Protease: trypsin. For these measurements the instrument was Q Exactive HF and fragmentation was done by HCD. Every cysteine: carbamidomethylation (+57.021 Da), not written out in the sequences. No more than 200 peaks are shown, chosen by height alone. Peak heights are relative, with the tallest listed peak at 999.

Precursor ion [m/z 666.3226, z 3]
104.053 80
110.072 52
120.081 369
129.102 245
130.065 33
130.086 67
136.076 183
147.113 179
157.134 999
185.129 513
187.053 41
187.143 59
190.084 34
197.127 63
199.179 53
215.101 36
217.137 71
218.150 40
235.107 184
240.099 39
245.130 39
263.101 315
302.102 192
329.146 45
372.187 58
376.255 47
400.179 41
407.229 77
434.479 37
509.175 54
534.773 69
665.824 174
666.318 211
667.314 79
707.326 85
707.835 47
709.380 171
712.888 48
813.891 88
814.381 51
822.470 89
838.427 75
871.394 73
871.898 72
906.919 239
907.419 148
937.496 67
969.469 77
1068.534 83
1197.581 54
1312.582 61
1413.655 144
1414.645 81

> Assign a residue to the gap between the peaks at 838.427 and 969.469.
The peaks are 131.042 apart, matching methionine (M) with residue mass 131.040.

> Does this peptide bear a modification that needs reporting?
No reportable modification.

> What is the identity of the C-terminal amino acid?
K, that is, lysine.

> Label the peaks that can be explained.
147.11 → y1
376.26 → y3
838.43 → y7
969.47 → y8
1068.53 → y9
534.77 → y9 2+
1197.58 → y10
1413.66 → y12
707.33 → y12 2+
813.89 → y15 2+
871.39 → y16 2+
906.92 → y17 2+
185.13 → b2
129.10 → y1-H2O
130.09 → y1-NH3
157.13 → a2
666.32 → precursor 3+
235.11 → int. FD-CO
263.10 → int. FD
329.15 → int. DGGV
104.05 → immonium M
120.08 → immonium F
871.90 → y16 2+ iso1
907.42 → y17 2+ iso1

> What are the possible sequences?
ALADGGVTDEVMAEFDKTK
Certainty: 98%

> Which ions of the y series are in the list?
y1, y3, y7, y8, y9, y10, y12, y15, y16 and y17.

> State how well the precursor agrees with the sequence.
Calculated m/z: 666.3226; error: 0.0 ppm.

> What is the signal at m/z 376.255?
m/z: 376.255 | Ion: y3 | Description: the last 3 residues (KTK), charge 1+